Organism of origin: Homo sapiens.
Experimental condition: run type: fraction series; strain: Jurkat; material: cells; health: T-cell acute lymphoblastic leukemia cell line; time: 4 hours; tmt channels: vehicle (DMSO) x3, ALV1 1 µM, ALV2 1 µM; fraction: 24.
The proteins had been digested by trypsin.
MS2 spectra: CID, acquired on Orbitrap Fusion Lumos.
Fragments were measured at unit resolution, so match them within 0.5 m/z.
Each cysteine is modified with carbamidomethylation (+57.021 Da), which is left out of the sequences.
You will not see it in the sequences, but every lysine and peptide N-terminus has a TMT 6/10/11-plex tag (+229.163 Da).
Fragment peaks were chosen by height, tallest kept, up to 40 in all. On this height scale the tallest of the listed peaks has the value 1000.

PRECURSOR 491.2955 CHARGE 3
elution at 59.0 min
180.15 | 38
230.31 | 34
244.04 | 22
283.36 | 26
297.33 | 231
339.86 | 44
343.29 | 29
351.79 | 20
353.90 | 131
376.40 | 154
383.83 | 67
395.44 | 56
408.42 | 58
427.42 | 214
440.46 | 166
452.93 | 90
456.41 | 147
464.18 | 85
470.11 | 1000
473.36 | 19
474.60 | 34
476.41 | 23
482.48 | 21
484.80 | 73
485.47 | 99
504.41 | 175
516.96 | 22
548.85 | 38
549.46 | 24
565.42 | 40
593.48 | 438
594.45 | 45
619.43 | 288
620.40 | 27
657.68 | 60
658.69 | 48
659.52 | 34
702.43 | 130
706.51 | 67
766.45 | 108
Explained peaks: b(3)^2+ = 297.33, b(1) = 343.29, b(4)^2+ = 353.90, y(1) = 376.40, y(4)^2+ = 383.83, b(5)^2+ = 427.42, y(5)^2+ = 440.46, b(2) = 456.41, b(6)^2+ = 484.80, y(2) = 504.41, b(7)^2+ = 548.85, b(3) = 593.48, b(3) 13C = 594.45, y(3) = 619.43, y(3) 13C = 620.40, b(4) = 706.51, y(4) = 766.45
Candidate: LIHIM(+15.99)DQK, high, 99%
Chemical formula: C60[13C]8H116N14[15N]2O17S
Precursor error: +0.9 ppm
Cleavages seen: 7 of 7
Protein's organism: Homo sapiens
Measured neutral mass: 1470.865 Da
Specificity: one end was not made by the enzyme